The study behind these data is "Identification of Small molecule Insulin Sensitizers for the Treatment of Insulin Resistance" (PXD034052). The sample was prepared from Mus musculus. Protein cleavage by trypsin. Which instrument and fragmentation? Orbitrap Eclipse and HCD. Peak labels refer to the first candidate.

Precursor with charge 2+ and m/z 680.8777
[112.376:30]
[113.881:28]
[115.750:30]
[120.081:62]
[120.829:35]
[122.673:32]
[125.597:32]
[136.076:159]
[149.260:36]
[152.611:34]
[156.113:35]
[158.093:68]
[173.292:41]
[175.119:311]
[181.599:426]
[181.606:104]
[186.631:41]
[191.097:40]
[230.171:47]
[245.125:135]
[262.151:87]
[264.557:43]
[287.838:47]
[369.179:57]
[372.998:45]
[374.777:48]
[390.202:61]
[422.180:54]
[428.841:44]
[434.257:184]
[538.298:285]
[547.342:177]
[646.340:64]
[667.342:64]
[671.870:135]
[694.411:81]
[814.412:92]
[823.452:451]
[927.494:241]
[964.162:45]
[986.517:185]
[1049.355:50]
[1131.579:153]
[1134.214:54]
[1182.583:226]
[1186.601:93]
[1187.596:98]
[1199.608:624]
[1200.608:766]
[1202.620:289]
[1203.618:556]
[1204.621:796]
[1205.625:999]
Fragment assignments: 175.12 = y1 +R, 262.15 = y2 +S, 538.30 = y4 +YI, 667.34 = y5 +E, 814.41 = y6 +F, 927.49 = y7 +L, 434.26 = b1 +[TMTpro]-E, 547.34 = b2 +L, 694.41 = b3 +F, 823.45 = b4 +E, 986.52 = b5 +Y, 158.09 = y1-NH3, 245.13 = y2-NH3, 671.87 = parent-H2O 2+, 390.20 = int LFE, 120.08 = Imm-F, 136.08 = Imm-Y
Leading candidate: [TMTpro]-ELFEYISR 99%
Modifications: a TMTpro tag on the N-terminus
Monoisotopic mass: 1359.7359 Da
Precursor mass error: +3.6 ppm
Share of listed intensity explained: 31%
From protein: Intraflagellar transport protein 46 homolog (Ift46, Q9DB07)
Location: 77-84